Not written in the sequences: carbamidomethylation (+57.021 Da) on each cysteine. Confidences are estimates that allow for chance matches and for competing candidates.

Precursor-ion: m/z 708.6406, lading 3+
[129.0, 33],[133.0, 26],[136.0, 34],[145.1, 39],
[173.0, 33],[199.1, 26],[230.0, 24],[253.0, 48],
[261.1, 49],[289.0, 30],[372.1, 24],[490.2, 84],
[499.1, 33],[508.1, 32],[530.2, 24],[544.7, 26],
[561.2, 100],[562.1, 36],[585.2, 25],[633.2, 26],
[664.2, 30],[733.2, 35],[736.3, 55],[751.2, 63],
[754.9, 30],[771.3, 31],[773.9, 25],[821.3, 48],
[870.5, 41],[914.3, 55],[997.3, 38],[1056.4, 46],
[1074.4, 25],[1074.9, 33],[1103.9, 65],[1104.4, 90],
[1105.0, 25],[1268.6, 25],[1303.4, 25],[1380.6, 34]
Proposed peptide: DHPQEGSYTCQLFAGGDNK
Est. probability: 99%
Calculated monoisotopic mass: 2122.9014 Da | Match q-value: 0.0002 | Protein match: Histidine biosynthesis bifunctional protein HisIE (hisI, Q111A0) | Residues: 140-158 | Protein's organism: Trichodesmium erythraeum | Measured neutral mass: 2122.900 Da | Order not shown by the fragments: D1-H2, P3-G6, C10-Q11, L12-F13, G15-D17, N18-K19
Interpreted peaks:
561.2 → y(6)
490.2 → y(5)
751.2 → b(7)
914.3 → b(8)
261.1 → y(2)
253.0 → b(2)
821.3 → y(8)
562.1 → y(6) M+1
733.2 → b(7)-H2O
136.0 → imm. Y
499.1 → b(9)-H2O^2
129.0 → y(1)-H2O
508.1 → b(9)^2
664.2 → b(6)
1303.4 → b(11)

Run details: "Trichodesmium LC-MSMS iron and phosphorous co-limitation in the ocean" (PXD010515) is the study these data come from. The biological source of the sample is Trichodesmium erythraeum IMS101. Sample conditions: strain: IMS101. The peptides result from digestion with trypsin. Note that the instrument was Orbitrap Fusion. Fragment m/z values are accurate only to about 0.5.